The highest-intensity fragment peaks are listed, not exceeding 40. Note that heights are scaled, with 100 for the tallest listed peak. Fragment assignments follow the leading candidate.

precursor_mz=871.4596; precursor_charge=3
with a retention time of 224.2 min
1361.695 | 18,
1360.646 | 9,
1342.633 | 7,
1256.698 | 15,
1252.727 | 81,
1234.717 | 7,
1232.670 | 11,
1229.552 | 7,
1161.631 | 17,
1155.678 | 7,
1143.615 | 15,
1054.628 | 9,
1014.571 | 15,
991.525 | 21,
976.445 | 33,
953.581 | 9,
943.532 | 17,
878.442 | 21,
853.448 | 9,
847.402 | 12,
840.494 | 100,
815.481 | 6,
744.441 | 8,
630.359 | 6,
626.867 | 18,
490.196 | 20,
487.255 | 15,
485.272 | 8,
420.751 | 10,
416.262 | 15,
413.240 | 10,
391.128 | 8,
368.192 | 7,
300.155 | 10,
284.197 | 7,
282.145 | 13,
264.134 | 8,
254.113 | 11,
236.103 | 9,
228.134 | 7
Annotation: 416.262 -> y4, 630.359 -> y6, 840.494 -> y8, 420.751 -> y8^2+, 953.581 -> y9, 1054.628 -> y10, 1155.678 -> y11, 1252.727 -> y12, 626.867 -> y12^2+, 490.196 -> b5, 847.402 -> b8, 976.445 -> b9, 1360.646 -> b13, 1234.717 -> y12-H2O, 1229.552 -> b12-H2O, 1342.633 -> b13-H2O, 282.145 -> internal PTT-H2O, 300.155 -> internal PTT, 391.128 -> internal DM[Oxidation]GA, 413.240 -> internal IPTT, 487.255 -> internal PFLE
Proposed sequence: VDM[Oxidation]GAPFLEPSSIPTTLPLVDGLAR
Certainty: high
Matched intensity: 64% | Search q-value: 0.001 | Measured neutral mass: 2611.357 Da | Stretches of unproven order: V1-A5, P6-L8, P10-I13, P18-L19, V20-D21, G22-R25
Further peaks fit a co-eluting peptide: NLSAVLEAAGATAAQVVR, 2+, precursor 870.99. Ions: 228.134 -> b2, 485.272 -> b5, 744.441 -> y7, 943.532 -> y10, 1014.571 -> y11, 1143.615 -> y12, 1256.698 -> y13

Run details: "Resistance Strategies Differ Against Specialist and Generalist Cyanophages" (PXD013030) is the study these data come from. For digestion, trypsin was used. Data were collected with HCD fragmentation on Q Exactive.